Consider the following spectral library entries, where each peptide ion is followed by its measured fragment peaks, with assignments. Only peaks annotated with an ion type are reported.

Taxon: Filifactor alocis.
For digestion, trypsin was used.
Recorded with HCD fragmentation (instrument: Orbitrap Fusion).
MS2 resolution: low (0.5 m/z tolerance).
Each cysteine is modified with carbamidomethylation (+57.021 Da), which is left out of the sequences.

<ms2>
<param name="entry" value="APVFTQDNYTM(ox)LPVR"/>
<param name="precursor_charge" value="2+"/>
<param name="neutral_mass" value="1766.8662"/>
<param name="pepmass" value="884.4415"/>
<mz>169.05 268.13 371.15 387.15 415.21 484.31 488.31 732.30 849.09 895.33 896.35 1124.50 1125.51 1252.40 1253.45 1353.45 1354.54 1500.58 1501.50 1599.74 1600.67</mz>
<y>921 718 984 381 547 400 167 344 439 250 132 584 326 796 730 999 469 533 622 274 167</y>
<label>"b(2)+" "b(3)+" "y(3)+" "a(4)+" "b(4)+" "y(4)+" "a(5)+" "y(6)+" "y(14)++" "y(7)+" "y(7)+ isotope" "y(9)+" "y(9)+ isotope" "y(10)+" "y(10)+ isotope" "y(11)+" "y(11)+ isotope" "y(12)+" "y(12)+ isotope" "y(13)+" "y(13)+ isotope"</label>
</ms2>
Reliability: firm

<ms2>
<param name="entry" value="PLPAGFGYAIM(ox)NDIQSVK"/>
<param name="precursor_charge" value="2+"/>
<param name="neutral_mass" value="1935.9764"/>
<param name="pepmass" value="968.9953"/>
<mz>183.18 211.05 333.08 379.23 436.24 461.27 555.35 565.19 574.30 583.24 803.28 864.01 920.36 950.32 951.32 1063.50 1134.43 1297.64 1298.53 1337.52 1354.42 1355.56 1558.75 1559.65 1726.67 1727.77</mz>
<y>159 148 81 75 63 86 101 66 83 65 129 999 80 127 73 101 189 58 37 38 264 68 111 42 102 64</y>
<label>"a(2)+" "b(2)+" "y(3)+" "b(4)+" "b(5)+" "y(4)+" "a(6)+" "b(6)-H2O+" "y(5)+" "b(6)+" "y(7)+ or b(8)+" "y(16)++" "y(17)++" "y(8)+" "y(8)+ isotope" "y(9)+" "y(10)+ or b(11)+" "y(11)+" "y(11)+ isotope" "y(12)-NH3+" "y(12)+" "y(12)+ isotope" "y(14)+" "y(14)+ isotope" "y(16)+" "y(16)+ isotope"</label>
</ms2>
Reliability: firm